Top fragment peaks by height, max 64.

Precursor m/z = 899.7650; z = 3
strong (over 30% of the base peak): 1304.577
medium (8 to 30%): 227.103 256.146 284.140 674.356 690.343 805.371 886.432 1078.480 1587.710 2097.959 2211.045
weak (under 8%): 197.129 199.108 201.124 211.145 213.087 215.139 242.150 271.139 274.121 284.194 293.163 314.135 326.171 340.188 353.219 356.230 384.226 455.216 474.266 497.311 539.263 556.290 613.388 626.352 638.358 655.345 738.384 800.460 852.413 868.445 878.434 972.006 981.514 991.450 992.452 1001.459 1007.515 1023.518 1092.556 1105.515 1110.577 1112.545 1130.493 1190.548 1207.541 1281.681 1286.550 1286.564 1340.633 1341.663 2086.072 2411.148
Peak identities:
* 474.27 = y4
* 690.34 = y6
* 805.37 = y7
* 991.45 = y8
* 1078.48 = y9
* 1304.58 = y11
* 1587.71 = y13
* 242.15 = b3
* 384.23 = b5
* 497.31 = b6
* 626.35 = b7
* 1110.58 = b11
* 1286.56 = y11-H2O
* 356.23 = a5
* 199.11 = int(EP-CO)
* 227.10 = int(EP)
* 256.15 = int(PW-CO)
* 274.12 = int(SW)
* 284.14 = int(PW)
* 314.14 = int(PES)
* 340.19 = int(LEP)
* 992.45 = y8 isotope
Proposed peptides: {"GIAAAIEQNLEPWPESWDTDEGLR": "99%"}
Mods: none | Molecular formula: C119H177N31O41 | Calculated mass: 2696.2718 Da | Error: +0.5 ppm | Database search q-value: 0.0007 | Protein: Phosphoglucomutase-2 (pgm2, Q6NYE3) | Protein's organism: Danio rerio | Measured neutral mass: 2696.273 Da | Order not fixed by the main ion series: G1-A3, Q8-E11, P12-W13, P14-E15, T19-D20, E21-R24

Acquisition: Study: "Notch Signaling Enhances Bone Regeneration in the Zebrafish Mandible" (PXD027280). This one is from Danio rerio. Experimental condition: material: regenerating mandible tissue. The peptides result from digestion with trypsin. Measurements were performed with Q Exactive HF as the instrument. Peaks come from MaxQuant's processed lists, in which most multiply charged fragments are given as 1+.